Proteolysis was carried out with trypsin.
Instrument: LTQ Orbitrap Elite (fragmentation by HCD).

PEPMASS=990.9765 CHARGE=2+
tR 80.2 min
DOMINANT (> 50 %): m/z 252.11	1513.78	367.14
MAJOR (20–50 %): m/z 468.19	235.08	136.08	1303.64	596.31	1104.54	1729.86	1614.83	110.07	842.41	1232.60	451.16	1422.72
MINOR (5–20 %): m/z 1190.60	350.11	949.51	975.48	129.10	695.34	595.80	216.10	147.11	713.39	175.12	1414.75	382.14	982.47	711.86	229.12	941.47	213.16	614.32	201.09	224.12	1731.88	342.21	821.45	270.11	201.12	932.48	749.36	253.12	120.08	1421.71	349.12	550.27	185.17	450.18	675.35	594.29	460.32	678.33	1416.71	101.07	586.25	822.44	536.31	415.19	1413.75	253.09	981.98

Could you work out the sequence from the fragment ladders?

The precursor ion (m/z 990.9765, charge 2+) has a neutral mass of 1979.938 Da.

Take water plus a proton (19.018) as the start and read the y series from the C-terminus:
y1 175.12: +156.10 = R
y ion 594.29: +419.17 = unidentified residues
y ion 695.34: +101.05 = T
y ion 842.41: +147.07 = F
y ion 941.47: +99.06 = V
y ion 1104.54: +163.07 = Y
y ion 1232.60: +128.06 = Q
y ion 1303.64: +71.04 = A
y ion 1416.71: +113.07 = L/I
y ion 1513.78: +97.07 = P
y ion 1614.83: +101.05 = T
y ion 1729.86: +115.03 = D
From the final y ion to the whole peptide (MH+): 251.09 = a gap consistent with H + N

From a start of one proton (1.007), the b ions read from the N-terminal end:
b2 252.11: +251.10 = a gap consistent with H + N
b3 367.14: +115.03 = D
b4 468.19: +101.05 = T
b6 678.33: +210.14 = a gap consistent with L/I + P
b7 749.36: +71.03 = A

These steps get as far as [251.10]DTPLAQYVFT[419.17]R, leaving the gaps open. L = Leu or Ile.

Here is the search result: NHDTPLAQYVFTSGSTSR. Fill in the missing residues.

Gap 251.10 -> NH (251.102)
Gap 419.17 -> SGSTS (419.165)
The whole peptide comes to 1979.934 Da, against 1979.938 measured.

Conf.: 99%
Explained peaks: 252.11 b2+; 1513.78 y14+; 367.14 b3+; 468.19 b4+; 235.08 b2-NH3+; 136.08 immonium Y; 1303.64 y12+; 1104.54 y10+; 1729.86 y16+; 1614.83 y15+; 110.07 immonium H; 842.41 y8+; 1232.60 y11+; 451.16 b4-NH3+; 350.11 b3-NH3+; 695.34 y7+; 175.12 y1+; 982.47 prec-NH3++; 941.47 y9+; 224.12 a2+; 749.36 b7+; 120.08 immonium F; 349.12 b3-H2O+; 450.18 b4-H2O+; 594.29 y6+; 678.33 b6+; 1416.71 y13+; 101.07 immonium Q; 981.98 prec-H2O++